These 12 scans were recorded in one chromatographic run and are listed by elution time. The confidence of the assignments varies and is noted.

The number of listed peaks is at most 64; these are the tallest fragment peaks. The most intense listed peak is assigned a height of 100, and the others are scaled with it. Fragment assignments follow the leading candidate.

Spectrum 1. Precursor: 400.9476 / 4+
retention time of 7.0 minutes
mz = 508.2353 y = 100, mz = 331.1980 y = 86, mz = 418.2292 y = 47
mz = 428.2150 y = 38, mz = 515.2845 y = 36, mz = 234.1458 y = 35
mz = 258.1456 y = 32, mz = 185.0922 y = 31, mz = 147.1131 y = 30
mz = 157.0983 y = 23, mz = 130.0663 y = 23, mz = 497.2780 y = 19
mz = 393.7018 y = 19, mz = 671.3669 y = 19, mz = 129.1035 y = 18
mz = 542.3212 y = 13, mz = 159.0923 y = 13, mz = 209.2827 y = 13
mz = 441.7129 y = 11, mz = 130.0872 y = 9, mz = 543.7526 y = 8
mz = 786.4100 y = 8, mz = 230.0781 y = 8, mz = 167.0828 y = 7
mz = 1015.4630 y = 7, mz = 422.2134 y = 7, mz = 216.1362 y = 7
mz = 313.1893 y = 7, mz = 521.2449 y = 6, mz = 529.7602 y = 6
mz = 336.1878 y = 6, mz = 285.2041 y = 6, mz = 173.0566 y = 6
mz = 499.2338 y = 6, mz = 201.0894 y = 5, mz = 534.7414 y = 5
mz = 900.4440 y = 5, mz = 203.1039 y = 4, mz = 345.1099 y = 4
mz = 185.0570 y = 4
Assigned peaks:
y1-H2O 129.1035
y1-NH3 130.0872
y1 147.1131
y3-H2O^2 157.0983
immonium W 159.0923
PS-H2O internal 167.0828
DG internal 173.0566
PS internal 185.0922
AE internal 201.0894
y2-H2O 216.1362
DGG internal 230.0781
y2 234.1458
y5^2 258.1456
b2 285.2041
y3-H2O 313.1893
y3 331.1980
b5^2 336.1878
b6^2 393.7018
y4 418.2292
b7^2 422.2134
b8-H2O^2 441.7129
y5-H2O 497.2780
b9-H2O^2 499.2338
b9^2 508.2353
y5 515.2845
b10-H2O^2 534.7414
b4 542.3212
b10^2 543.7526
b5 671.3669
b8 900.4440
b9 1015.4630
Peptide matches:
* RKWAEDGGDAPSPSK (confidence 0.99)
Error: -1.8 ppm | Backbone bonds with an ion: 12 of 14

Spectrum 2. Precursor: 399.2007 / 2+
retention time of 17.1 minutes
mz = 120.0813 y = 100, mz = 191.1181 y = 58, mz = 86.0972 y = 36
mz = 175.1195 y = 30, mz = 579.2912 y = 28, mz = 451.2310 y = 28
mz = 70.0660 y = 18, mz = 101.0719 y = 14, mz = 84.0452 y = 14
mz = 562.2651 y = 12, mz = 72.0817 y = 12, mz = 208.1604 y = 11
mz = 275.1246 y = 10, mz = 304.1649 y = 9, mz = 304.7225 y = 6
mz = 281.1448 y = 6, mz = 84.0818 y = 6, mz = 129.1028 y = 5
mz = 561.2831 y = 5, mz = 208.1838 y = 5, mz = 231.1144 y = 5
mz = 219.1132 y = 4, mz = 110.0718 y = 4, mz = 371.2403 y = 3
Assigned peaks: none
Peptide matches: unidentified

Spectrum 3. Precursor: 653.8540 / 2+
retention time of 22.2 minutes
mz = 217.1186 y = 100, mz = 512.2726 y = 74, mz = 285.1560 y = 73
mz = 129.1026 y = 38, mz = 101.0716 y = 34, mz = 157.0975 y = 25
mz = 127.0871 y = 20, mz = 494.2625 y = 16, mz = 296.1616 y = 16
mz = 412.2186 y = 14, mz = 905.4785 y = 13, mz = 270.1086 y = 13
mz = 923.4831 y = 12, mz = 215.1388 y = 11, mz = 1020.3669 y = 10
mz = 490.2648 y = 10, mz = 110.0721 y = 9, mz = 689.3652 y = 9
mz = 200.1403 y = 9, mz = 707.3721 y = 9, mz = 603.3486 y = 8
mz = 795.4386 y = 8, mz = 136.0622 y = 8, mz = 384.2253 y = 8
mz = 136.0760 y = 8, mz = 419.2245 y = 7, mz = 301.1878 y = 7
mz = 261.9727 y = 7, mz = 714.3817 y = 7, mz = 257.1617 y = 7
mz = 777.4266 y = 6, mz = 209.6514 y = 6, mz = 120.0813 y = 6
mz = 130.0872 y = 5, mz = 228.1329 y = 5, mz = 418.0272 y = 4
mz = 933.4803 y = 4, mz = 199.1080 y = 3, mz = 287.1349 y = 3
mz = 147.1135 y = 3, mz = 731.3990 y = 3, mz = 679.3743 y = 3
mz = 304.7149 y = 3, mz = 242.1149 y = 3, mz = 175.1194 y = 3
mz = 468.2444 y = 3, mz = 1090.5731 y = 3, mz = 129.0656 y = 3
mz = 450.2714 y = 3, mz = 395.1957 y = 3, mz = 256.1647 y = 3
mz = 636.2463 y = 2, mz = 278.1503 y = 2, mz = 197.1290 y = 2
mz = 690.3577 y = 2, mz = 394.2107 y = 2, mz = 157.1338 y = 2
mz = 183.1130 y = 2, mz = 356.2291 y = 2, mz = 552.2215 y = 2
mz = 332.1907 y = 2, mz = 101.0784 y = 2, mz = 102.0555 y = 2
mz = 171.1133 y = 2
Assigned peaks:
immonium Q 101.0716
y1-H2O 102.0555
a2 129.1026
b2 157.0975
VP internal 197.1290
y2-H2O 199.1080
VQ-CO internal 200.1403
y2 217.1186
VQ internal 228.1329
a3 257.1617
PPT-H2O internal 278.1503
b3 285.1560
PPT internal 296.1616
a4 356.2291
b4 384.2253
PVSQ internal 412.2186
y5-H2O 494.2625
y5 512.2726
b8-H2O 777.4266
b8 795.4386
y9-H2O 905.4785
y9 923.4831
Peptide matches:
* GVQVPVSQPPTPT (confidence 0.90)
Error: +0.4 ppm | Backbone bonds with an ion: 5 of 12

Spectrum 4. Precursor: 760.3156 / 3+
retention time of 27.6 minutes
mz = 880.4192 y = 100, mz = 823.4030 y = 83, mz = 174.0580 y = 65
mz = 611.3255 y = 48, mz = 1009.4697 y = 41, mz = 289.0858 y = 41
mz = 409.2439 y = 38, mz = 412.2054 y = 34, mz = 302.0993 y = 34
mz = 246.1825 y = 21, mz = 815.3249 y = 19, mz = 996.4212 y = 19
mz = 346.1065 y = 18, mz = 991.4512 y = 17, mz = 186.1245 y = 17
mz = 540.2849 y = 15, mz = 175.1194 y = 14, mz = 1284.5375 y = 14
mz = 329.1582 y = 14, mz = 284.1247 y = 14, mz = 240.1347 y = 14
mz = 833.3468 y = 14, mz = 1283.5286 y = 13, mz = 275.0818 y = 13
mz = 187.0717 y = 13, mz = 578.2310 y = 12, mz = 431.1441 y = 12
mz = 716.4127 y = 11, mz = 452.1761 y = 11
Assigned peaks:
b1 174.0580
GE internal 187.0717
y2 246.1825
GGC[+57.0215] internal 275.0818
EGP internal 284.1247
b2 289.0858
DGE internal 302.0993
b3 346.1065
y3 409.2439
y7^2 412.2054
DGEE internal 431.1441
y4 540.2849
PDAMY internal 578.2310
y5 611.3255
b7-H2O 815.3249
y7 823.4030
b7 833.3468
y8 880.4192
y9-H2O 991.4512
y9 1009.4697
y12 1283.5286
y12 13C 1284.5375
Peptide matches:
* [+42.0106]-MDGEEKTYGGC[+57.0215]EGPDAMYVK (confidence 0.99)
Error: +0.9 ppm | Backbone bonds with an ion: 12 of 19

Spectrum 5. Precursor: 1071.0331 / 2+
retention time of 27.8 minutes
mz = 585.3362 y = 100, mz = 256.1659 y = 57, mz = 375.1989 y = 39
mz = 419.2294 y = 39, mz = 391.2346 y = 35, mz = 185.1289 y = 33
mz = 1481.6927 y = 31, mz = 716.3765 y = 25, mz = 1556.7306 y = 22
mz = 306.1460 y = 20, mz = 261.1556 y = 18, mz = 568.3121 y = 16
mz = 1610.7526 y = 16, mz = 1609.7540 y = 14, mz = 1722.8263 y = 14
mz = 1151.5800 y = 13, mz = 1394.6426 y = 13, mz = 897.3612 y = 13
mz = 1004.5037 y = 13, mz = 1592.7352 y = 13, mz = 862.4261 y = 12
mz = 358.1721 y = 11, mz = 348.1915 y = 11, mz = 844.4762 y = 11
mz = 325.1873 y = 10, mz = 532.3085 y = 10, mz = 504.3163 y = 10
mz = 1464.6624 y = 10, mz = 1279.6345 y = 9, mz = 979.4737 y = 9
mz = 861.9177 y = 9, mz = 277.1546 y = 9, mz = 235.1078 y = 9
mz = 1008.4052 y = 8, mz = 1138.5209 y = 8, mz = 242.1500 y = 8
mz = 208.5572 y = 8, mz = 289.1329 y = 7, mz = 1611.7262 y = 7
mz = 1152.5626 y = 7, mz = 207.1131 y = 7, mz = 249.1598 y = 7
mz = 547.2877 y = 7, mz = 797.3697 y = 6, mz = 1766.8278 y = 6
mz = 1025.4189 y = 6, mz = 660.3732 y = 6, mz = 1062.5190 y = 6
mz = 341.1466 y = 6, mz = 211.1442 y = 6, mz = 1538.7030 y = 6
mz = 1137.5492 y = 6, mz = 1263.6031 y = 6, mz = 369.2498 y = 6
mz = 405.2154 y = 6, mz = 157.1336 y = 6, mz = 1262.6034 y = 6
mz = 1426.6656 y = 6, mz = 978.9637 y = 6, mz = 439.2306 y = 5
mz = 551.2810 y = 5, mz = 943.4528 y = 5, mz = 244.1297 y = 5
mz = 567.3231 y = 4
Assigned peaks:
a2 157.1336
b2 185.1289
AY-CO internal 207.1131
PI internal 211.1442
AY internal 235.1078
LQ internal 242.1500
y2-NH3 244.1297
YL-CO internal 249.1598
b3 256.1659
y2 261.1556
YL internal 277.1546
C[+57.0215]K internal 289.1329
AAY internal 306.1460
PIN internal 325.1873
AYL internal 348.1915
y3-NH3 358.1721
y3 375.1989
a4 391.2346
YLQ internal 405.2154
b4 419.2294
PINN internal 439.2306
a5 504.3163
b5 532.3085
y5-NH3 568.3121
y5 585.3362
b6 660.3732
y6 716.3765
y7 844.4762
y14^2 861.9177
b8 862.4261
y15^2 943.4528
y16^2 978.9637
y16^2 13C 979.4737
y8 1004.5037
precursor-NH3^2 1062.5190
b10 1137.5492
y9 1151.5800
y10-NH3 1262.6034
y10-NH3 13C 1263.6031
y10 1279.6345
y11 1394.6426
y12-NH3 1464.6624
y12 1481.6927
b13-H2O 1538.7030
b13 1556.7306
y13-NH3 1592.7352
y13 1609.7540
y13 13C 1610.7526
y14 1722.8263
Peptide matches:
* IAAYLQSDQFC[+57.0215]KMPINNK (confidence 0.99)
Error: +3.3 ppm | Backbone bonds with an ion: 14 of 17

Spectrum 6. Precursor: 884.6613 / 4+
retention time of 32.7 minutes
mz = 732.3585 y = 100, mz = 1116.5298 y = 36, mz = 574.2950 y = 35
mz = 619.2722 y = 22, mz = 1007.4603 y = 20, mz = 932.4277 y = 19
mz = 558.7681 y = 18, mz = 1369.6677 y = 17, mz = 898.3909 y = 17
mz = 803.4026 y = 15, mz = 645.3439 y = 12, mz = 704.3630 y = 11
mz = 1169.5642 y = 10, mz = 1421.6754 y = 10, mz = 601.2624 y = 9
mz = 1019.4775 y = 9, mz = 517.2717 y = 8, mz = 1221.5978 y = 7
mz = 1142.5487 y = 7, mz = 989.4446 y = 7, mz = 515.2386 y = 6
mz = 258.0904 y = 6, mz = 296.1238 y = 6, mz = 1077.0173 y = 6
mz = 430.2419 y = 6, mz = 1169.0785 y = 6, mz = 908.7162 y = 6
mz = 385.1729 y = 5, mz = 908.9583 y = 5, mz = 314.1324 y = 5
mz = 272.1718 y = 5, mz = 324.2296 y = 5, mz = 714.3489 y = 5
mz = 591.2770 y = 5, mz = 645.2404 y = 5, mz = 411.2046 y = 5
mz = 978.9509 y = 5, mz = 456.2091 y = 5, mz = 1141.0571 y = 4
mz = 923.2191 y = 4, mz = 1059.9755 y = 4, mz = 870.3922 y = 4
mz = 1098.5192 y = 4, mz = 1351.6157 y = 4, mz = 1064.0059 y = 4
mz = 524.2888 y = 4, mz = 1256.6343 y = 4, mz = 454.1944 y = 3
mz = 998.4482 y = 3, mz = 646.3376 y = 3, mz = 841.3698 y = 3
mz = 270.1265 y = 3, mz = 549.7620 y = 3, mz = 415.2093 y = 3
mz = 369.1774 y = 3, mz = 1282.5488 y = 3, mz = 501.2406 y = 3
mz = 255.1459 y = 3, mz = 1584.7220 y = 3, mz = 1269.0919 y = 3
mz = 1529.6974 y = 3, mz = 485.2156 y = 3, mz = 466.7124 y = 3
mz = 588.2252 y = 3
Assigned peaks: none
Peptide matches: no peptide assigned

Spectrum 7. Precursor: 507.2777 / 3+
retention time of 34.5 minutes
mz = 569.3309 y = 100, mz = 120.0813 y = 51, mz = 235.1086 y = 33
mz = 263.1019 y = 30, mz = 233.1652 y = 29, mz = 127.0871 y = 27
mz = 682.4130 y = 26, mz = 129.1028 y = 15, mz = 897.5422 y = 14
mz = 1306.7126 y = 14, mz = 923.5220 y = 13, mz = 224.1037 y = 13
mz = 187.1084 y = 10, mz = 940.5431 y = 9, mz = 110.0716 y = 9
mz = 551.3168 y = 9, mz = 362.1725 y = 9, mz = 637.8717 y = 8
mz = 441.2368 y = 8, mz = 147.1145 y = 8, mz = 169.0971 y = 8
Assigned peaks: none
Peptide matches: no confident match

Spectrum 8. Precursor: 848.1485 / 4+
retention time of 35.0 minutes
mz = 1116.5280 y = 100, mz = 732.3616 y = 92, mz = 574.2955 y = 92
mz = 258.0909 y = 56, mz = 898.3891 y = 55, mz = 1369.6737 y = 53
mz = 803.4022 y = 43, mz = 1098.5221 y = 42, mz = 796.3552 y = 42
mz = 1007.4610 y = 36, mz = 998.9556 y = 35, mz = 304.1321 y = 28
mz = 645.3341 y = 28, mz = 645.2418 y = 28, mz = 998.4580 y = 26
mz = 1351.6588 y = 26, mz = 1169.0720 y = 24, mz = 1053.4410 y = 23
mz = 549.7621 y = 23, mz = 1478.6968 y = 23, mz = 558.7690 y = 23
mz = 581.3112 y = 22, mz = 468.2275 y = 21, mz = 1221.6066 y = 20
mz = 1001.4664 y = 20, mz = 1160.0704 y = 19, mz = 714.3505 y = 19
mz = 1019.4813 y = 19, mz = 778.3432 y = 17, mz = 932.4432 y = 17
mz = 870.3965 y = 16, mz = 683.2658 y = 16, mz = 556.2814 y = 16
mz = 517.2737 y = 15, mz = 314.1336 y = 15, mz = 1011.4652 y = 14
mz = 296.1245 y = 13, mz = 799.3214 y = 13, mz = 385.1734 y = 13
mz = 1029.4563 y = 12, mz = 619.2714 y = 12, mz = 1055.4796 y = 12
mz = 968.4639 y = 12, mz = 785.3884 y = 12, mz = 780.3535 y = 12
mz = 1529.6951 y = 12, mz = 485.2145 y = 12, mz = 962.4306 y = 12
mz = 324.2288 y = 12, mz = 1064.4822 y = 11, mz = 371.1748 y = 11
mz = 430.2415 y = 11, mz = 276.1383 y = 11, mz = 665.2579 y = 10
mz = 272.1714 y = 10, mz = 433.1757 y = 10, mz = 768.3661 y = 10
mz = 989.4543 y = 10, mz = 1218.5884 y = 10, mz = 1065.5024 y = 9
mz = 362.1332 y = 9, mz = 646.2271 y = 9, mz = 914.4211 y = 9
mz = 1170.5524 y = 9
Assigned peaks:
PC[+57.0215] internal 258.0909
y2 272.1714
a3 276.1383
PSE-H2O internal 296.1245
b3 304.1321
PSE internal 314.1336
PLL internal 324.2288
LPC[+57.0215] internal 371.1748
PSEA internal 385.1734
y4 430.2415
b4 433.1757
LPC[+57.0215]P internal 468.2275
PSYH internal 485.2145
y5 517.2737
y12-H2O^2 549.7621
y6-H2O 556.2814
y12^2 558.7690
y6 574.2955
PC[+57.0215]PLL internal 581.3112
b6-CH4SO 619.2714
PSYHC[+57.0215] internal 645.2418
y7 645.3341
b6-H2O 665.2579
b6 683.2658
y8-H2O 714.3505
y8 732.3616
a7 768.3661
b7-H2O 778.3432
y9-H2O 785.3884
b7 796.3552
y9 803.4022
y10 932.4432
y20-H2O^2 998.4580
y20-NH3^2 998.9556
y11-H2O 1001.4664
y20^2 1007.4610
y11 1019.4813
b9 1053.4410
y21-NH3^2 1055.4796
y12-H2O 1098.5221
y12 1116.5280
y23-H2O^2 1160.0704
y23^2 1169.0720
y15-H2O 1351.6588
y15 1369.6737
y16 1529.6951
Peptide matches:
* M[+15.9949]GVESYLPC[+57.0215]PLLPSYHC[+57.0215]PGVPSEASAGSGTPR (confidence 0.99)
Error: +3.6 ppm | Backbone bonds with an ion: 18 of 31

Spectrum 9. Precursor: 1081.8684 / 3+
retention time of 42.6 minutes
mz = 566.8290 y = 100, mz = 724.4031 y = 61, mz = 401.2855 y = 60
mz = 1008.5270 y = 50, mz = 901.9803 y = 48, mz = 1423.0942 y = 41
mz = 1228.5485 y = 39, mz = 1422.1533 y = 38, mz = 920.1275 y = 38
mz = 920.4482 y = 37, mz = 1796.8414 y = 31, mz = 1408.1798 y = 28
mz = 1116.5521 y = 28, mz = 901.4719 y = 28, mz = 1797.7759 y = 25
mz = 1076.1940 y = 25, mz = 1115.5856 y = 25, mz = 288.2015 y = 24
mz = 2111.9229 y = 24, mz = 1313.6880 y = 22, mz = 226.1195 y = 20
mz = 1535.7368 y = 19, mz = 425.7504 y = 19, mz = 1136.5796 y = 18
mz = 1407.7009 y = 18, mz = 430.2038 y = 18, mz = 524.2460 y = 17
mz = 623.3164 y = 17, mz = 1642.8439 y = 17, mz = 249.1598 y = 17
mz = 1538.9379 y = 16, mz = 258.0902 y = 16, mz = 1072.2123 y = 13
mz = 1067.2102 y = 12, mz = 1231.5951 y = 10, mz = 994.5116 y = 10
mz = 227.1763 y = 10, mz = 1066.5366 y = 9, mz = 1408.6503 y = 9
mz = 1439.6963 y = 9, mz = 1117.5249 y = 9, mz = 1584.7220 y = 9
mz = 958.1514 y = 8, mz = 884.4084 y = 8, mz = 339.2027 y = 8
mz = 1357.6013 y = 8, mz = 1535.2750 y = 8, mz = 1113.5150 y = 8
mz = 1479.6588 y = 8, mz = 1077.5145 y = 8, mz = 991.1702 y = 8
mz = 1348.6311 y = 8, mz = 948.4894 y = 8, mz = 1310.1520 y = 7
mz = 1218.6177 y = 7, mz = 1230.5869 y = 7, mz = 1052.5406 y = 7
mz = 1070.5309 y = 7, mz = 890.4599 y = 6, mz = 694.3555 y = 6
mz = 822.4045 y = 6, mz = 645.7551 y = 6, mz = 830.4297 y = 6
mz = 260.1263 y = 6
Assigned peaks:
LI internal 227.1763
y2 288.2015
y3 401.2855
b4 430.2038
y9^2 566.8290
y12^2 724.4031
y14^2 830.4297
y17^2 1008.5270
precursor-NH3^3 1076.1940
b11 1113.5150
b12 1228.5485
b13 1357.6013
y25^2 1407.7009
b26^2 1422.1533
b15 1584.7220
y14-NH3 1642.8439
b20 2111.9229
Peptide matches:
* SGERPVTAGEEDEQVPDSIDAREIFDLIR (confidence 0.90)
Error: +4.4 ppm | Backbone bonds with an ion: 9 of 28

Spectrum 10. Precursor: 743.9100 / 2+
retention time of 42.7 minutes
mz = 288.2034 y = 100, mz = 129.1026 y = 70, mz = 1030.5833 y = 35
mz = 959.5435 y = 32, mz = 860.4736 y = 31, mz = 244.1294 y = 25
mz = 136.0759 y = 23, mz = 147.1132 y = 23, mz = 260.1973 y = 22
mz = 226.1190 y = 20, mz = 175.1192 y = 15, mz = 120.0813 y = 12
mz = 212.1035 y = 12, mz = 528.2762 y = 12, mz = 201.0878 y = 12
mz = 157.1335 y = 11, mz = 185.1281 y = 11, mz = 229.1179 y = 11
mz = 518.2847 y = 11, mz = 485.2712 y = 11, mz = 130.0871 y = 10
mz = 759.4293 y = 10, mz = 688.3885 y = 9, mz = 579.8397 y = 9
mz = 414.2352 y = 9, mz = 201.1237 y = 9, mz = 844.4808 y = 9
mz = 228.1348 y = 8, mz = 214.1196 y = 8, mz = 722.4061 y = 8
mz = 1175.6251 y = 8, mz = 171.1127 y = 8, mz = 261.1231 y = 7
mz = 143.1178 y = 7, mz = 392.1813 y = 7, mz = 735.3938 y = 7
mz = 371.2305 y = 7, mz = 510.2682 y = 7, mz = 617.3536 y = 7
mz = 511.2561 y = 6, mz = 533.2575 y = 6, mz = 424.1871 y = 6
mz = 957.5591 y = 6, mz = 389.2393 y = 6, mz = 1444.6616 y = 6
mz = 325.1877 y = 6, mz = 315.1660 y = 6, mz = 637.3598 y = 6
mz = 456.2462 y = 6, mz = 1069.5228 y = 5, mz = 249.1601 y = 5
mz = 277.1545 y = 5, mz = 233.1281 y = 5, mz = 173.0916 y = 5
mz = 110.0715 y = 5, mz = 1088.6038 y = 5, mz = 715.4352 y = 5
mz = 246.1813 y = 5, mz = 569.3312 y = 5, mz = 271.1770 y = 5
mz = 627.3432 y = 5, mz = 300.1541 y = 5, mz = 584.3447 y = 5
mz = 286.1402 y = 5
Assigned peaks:
y1-H2O 129.1026
y1-NH3 130.0871
y1 147.1132
y2 260.1973
b3 271.1770
y3-H2O 371.2305
y3 389.2393
b10^2 485.2712
y4 518.2847
b6 584.3447
b7-H2O 637.3598
precursor-NH3^2 735.3938
Peptide matches:
* KAAIEAANLSEELK (confidence 0.90)
Error: +1.1 ppm | Backbone bonds with an ion: 6 of 13

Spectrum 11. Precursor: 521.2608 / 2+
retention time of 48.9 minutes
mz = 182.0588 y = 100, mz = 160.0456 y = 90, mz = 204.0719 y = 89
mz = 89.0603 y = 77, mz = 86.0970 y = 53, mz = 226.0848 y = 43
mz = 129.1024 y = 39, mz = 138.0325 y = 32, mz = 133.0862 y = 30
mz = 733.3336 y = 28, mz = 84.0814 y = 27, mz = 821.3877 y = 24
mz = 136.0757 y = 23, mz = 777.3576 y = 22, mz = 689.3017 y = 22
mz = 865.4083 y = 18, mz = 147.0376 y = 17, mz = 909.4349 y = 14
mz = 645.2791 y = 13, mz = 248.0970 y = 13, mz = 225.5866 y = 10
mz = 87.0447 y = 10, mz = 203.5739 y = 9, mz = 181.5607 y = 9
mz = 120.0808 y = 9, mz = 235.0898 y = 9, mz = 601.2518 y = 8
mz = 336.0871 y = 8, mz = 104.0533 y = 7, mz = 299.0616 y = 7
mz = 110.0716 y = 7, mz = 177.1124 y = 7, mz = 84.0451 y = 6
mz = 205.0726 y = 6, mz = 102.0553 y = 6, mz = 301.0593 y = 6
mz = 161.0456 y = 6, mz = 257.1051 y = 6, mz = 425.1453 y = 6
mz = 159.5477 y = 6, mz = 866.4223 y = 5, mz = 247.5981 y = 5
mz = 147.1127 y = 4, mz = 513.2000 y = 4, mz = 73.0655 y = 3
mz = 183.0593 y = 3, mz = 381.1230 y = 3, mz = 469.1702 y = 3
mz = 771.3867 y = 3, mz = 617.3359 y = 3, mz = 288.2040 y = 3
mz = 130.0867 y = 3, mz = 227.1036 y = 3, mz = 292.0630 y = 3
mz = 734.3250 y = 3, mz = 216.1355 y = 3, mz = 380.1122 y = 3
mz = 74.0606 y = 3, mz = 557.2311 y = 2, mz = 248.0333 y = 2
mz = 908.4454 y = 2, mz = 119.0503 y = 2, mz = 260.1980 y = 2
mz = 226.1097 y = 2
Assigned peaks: none
Peptide matches: none found

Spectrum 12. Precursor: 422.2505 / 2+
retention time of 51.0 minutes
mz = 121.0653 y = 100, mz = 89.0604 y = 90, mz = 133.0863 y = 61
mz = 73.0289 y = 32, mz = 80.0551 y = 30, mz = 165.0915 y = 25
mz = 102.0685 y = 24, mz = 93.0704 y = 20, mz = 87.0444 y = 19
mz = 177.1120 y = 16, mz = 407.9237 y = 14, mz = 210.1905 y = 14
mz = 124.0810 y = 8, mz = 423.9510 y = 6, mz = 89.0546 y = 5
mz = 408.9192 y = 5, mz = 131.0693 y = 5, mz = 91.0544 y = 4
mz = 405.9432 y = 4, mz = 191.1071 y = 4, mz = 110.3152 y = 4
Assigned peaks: none
Peptide matches: no reliable match

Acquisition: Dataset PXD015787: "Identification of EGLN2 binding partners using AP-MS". The sample was taken from Homo sapiens. The study seeks substrates of the prolyl hydroxylase EglN2 in triple negative breast cancer by trapping enzyme-substrate complexes with DMOG (plus hypoxia) treatment. GST-control or GST-EglN2 pull-downs from HIF-1α-depleted breast cancer cells, under normoxia or hypoxia + DMOG, were analysed by LC-MS/MS to find binding partners. GST pull-down from cell lysates; proteins reduced, alkylated and trypsin-digested overnight; peptides desalted and analysed by nanoLC-MS/MS on Easy nLC 1000 coupled to Q Exactive HF. Experimental condition: material: cell lysate GST pull-down; extract: GST affinity purification, tryptic peptides. enzyme=trypsin. Which fragmentation method? HCD.